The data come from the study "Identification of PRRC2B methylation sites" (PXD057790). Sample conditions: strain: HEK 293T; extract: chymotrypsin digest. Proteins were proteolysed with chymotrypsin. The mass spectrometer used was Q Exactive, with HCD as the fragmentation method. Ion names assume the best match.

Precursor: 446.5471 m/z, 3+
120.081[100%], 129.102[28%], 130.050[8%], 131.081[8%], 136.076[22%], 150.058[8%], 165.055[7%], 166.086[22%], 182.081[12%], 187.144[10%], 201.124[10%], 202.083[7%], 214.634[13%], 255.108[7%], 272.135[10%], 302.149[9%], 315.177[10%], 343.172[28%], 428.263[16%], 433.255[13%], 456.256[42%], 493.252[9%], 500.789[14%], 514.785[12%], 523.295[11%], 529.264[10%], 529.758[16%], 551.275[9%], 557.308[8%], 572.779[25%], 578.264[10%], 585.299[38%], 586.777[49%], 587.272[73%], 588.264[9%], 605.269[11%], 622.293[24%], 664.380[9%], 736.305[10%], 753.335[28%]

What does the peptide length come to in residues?
11 amino acid residues.

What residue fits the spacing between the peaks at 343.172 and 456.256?
It works out to 113.084, which fits leucine or isoleucine (L/I) (residue mass 113.084).

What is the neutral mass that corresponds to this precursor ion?
In daltons, 1336.619, from (m/z − 1.00728) × 3.

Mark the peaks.
y1 +F at 166.086, y4 +RGN at 493.252, y5 +E at 622.293, y6 +M at 753.335, b2 +DR at 272.135, b3 +A at 343.172, b4 +I at 456.256, b5 +E at 585.299, b9++ at 529.758, b10++ +N at 586.777, y5-NH3 at 605.269, y6-NH3 at 736.305, b2-NH3 at 255.108, b10-NH3++ at 578.264, a3 at 315.177, a4 at 428.263, a5 at 557.308, Imm-F at 120.081

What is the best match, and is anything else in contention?
DRAIEMERGNF (0.99)

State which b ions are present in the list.
b2, b3, b4, b5, b9 and b10.